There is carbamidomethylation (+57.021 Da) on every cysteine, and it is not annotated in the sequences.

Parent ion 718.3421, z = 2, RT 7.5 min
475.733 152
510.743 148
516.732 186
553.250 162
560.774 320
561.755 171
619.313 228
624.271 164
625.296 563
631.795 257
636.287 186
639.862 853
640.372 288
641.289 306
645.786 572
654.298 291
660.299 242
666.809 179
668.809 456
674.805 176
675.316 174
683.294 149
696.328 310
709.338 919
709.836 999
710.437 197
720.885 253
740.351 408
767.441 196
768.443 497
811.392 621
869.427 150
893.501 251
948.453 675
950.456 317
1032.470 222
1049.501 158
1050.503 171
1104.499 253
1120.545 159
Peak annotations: y6 at 641.289, y7 +V at 740.351, y8 +A at 811.392, y9 +H at 948.453, y10 +T at 1049.501, y11 +A at 1120.545, y11^2 at 560.774, y13^2 +SE at 668.809, b6 at 625.296, b7 +A at 696.328, b11 at 1104.499, y6-NH3 at 624.271, y10-NH3 at 1032.470, y13-NH3^2 at 660.299, b13-H2O^2 at 636.287, p-H2O^2 at 709.338, p-NH3^2 at 709.836, y10 13C at 1050.503
Sequence: VSEATHAVTGEANK + a sodium ion in place of a proton (+21.982 Da) (site open) [90%]
Observed mass: 1434.670 Da

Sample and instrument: Species: Adineta vaga. Conditions of this sample: material: whole animal soluble protein extract. Proteins were proteolysed with trypsin. Instrument of acquisition: timsTOF Pro.